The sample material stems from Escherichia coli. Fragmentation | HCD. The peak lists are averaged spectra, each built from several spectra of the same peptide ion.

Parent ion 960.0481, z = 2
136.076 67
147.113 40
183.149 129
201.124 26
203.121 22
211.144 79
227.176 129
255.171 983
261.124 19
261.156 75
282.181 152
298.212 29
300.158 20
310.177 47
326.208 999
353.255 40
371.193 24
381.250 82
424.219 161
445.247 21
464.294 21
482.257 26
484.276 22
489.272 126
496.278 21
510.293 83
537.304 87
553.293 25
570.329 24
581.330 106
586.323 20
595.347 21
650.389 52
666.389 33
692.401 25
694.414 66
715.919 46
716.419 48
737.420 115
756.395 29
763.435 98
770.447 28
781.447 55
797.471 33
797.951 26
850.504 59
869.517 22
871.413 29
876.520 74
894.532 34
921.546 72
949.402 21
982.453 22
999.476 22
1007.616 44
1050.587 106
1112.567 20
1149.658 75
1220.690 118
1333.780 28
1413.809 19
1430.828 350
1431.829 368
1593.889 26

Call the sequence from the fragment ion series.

From precursor m/z 960.0481 and charge 2+, the neutral mass comes to 1918.082 Da.

Reading from the C-terminal end, the y series starts at water plus a proton (19.018):
y1 147.113: +128.095 = K
y2 261.156: +114.043 = N
y3 424.219: +163.063 = Y
y4 537.304: +113.085 = L/I
y5 650.389: +113.085 = L/I
y6 737.420: +87.031 = S
y7 850.504: +113.084 = L/I
y8 921.546: +71.042 = A
y9 1050.587: +129.041 = E
y10 1149.658: +99.071 = V
y11 1220.690: +71.032 = A
y12 1333.780: +113.090 = L/I
y13 1430.828: +97.048 = P
y14 1593.889: +163.061 = Y
Going from the last y ion to the whole peptide (MH+): 325.20 = a stretch that the mass alone does not identify

For the b series, read from the N-terminus and start from a proton (1.007):
b ion 255.171: +254.164 = a stretch that the mass alone does not identify
b ion 326.208: +71.037 = A
b ion 489.272: +163.064 = Y
b ion 586.323: +97.051 = P
b ion 770.447: +184.124 = perhaps A + L/I (order unknown)
b ion 869.517: +99.070 = V

Together the steps give [gap 254.164]AYPLAVEALSLLYNK, with each open stretch written as its mass. I and L are not distinguished.

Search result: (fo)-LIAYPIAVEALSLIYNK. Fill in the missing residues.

Gap 254.164 -> (fo)-LI (254.163)
The peptide's calculated mass is 1918.082 Da.

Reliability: 0.99
Ion assignments: 136.08 imm. Y; 147.11 y1; 183.15 internal PI-CO; 201.12 internal LS; 211.14 internal PI; 227.18 a2; 255.17 b2; 261.12 internal YP; 261.16 y2; 282.18 internal PIA; 298.21 a3; 300.16 internal AVE; 326.21 b3; 371.19 internal AVEA; 381.25 internal PIAV; 424.22 y3; 445.25 internal IAYP; 489.27 b4; 510.29 internal PIAVE; 537.30 y4; 581.33 internal PIAVEA; 586.32 b5; 650.39 y5; 715.92 y13(2+); 716.42 y13(2+) 13C; 737.42 y6; 770.45 b7; 850.50 y7; 869.52 b8; 921.55 y8; 1050.59 y9; 1149.66 y10; 1220.69 y11; 1333.78 y12; 1413.81 y13-NH3; 1430.83 y13; 1431.83 y13 13C; 1593.89 y14